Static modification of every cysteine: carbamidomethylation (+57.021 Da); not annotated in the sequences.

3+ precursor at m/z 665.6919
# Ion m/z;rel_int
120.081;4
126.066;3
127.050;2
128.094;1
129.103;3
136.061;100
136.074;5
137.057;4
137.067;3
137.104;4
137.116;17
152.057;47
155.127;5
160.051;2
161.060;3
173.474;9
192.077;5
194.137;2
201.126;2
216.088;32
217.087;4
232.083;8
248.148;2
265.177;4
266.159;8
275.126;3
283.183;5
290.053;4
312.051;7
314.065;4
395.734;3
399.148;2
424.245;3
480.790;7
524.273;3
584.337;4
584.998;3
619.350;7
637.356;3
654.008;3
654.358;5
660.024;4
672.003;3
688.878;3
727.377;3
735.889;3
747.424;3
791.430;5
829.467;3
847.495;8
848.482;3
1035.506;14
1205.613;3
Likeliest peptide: EDLR[+10.0083]LPEGDLGK[+8.0142]EIEQK[+8.0142]
Reliability: 0.99
Close rivals: none found
PTMs: a heavy SILAC label on R4, a heavy SILAC label on K12 and a heavy SILAC label on K17; Monoisotopic mass: 1994.0531 Da; Bonds covered: 10 of 16; Precursor neutral mass: 1994.054 Da; Residues the ladder does not order: E1-D2, L3-R4, P6-D9, I14-E15
What each peak is: {"137.116": "y1-H2O", "155.127": "y1", "217.087": "a2", "265.177": "y2-H2O", "266.159": "y2-NH3", "283.183": "y2", "395.734": "y6²⁺", "399.148": "int PEGD", "424.245": "y7²⁺", "480.790": "y8²⁺", "524.273": "b4", "584.337": "y15³⁺", "619.350": "b5-H2O", "637.356": "b5", "654.358": "y5", "660.024": "precursor-NH3³⁺", "727.377": "b13-NH3²⁺", "735.889": "b13²⁺", "829.467": "y7-H2O", "847.495": "y7", "1035.506": "b9", "1205.613": "b11"}

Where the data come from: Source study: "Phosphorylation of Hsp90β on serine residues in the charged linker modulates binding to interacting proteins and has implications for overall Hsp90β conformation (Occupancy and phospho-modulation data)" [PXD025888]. Biological source: Homo sapiens. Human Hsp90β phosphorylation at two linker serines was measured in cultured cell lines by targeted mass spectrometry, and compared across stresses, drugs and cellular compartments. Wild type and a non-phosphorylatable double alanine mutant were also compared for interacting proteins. Which instrument? Orbitrap Fusion.